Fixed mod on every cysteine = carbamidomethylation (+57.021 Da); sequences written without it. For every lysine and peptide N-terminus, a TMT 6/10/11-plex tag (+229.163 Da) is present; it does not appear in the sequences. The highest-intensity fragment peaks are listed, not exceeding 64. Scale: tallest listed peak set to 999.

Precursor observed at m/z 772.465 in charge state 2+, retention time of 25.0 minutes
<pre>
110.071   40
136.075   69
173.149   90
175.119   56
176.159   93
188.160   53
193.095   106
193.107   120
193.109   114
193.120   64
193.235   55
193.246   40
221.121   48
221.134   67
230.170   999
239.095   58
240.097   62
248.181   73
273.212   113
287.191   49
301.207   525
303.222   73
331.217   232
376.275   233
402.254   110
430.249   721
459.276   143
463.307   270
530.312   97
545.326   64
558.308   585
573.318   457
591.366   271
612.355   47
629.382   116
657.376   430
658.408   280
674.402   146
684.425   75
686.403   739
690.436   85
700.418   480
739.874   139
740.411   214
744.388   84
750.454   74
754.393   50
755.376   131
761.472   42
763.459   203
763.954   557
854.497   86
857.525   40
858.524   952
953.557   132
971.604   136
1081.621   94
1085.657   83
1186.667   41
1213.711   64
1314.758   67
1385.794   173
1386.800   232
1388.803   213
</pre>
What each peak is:
230.170  intact tag
303.222  a1
331.217  b1
376.275  y1
459.276  b2
463.307  y2
545.326  a3
573.318  b3
591.366  y3
658.408  a4
686.403  b4
690.436  y4
761.472  y5
763.459  precursor-H2O²⁺
763.954  precursor-NH3²⁺
854.497  b6
858.524  y6
953.557  b7
971.604  y7
1081.621  b8
1085.657  y8
1213.711  y9
ID: TQNLPAVQSK
P(correct): 99%
Mods: only the fixed ones
Formula: C62[13C]8H120N16[15N]2O20
Theoretical neutral mass: 1542.9135 Da
Bonds covered: 9 of 9
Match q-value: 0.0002
Measured neutral mass: 1542.915 Da
Stretches of unproven order: none

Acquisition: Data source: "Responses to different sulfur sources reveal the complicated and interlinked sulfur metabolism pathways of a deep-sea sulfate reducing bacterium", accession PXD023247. The sample originates from Oceanidesulfovibrio marinus. Digestion protease: trypsin. Fragmentation: HCD; instrument: Q Exactive Plus.